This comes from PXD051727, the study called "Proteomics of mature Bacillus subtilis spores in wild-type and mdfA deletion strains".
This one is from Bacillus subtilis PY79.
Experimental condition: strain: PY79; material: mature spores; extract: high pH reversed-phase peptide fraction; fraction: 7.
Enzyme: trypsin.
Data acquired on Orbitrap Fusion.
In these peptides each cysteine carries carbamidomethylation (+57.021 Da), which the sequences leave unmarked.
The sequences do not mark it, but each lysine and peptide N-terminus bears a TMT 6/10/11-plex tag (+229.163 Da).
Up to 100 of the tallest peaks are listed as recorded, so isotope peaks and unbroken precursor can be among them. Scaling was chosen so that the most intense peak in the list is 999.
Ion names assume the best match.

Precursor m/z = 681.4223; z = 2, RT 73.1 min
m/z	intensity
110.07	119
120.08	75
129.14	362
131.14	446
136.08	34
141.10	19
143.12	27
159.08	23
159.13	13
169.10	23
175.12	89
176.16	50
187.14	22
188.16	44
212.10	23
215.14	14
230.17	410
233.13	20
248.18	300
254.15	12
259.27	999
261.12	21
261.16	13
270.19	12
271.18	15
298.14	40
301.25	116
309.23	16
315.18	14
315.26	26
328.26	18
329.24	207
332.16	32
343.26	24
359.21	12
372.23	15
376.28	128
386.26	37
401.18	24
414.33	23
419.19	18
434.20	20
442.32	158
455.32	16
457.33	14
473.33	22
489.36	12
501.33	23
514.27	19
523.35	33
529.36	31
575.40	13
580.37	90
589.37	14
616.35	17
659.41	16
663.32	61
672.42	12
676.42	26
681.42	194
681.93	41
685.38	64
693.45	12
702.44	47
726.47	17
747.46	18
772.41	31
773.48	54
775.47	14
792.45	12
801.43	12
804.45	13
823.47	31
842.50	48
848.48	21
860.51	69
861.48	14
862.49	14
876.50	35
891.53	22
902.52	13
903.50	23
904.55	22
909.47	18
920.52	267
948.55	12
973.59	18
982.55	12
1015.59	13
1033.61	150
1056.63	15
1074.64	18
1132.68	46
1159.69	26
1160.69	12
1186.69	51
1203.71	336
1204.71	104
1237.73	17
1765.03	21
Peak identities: 131.14 reporter, 230.17 tag ion, 129.14 reporter, 920.52 y8, 329.24 b1, 681.42 prec++, 442.32 b2, 1033.61 y9, 301.25 a1, 175.12 y1, 860.51 b6, 773.48 b5, 842.50 b6-H2O, 702.44 b4, 681.93 prec++ isotope, 136.08 immonium Y, 332.16 int(PYA), 823.47 y7, 903.50 y8-NH3, 414.33 a2, 1074.64 b8, 419.19 int(PYAS), 973.59 b7, 372.23 y3-NH3, 271.18 y2-NH3, 1056.63 b8-H2O, 589.37 y5, 902.52 y8-H2O, 672.42 prec-H2O++, 270.19 y2-H2O
Proposed peptide: VLPYASITIR
P(correct): 99%
Modified residues: only the fixed ones
Formula: C61[13C]4H109N14[15N]O16
Precursor error: +1.4 ppm
Matched intensity: 45%
Source protein: Dihydroorotase (pyrC, P25995)
Residues: 119-128
Species: Bacillus subtilis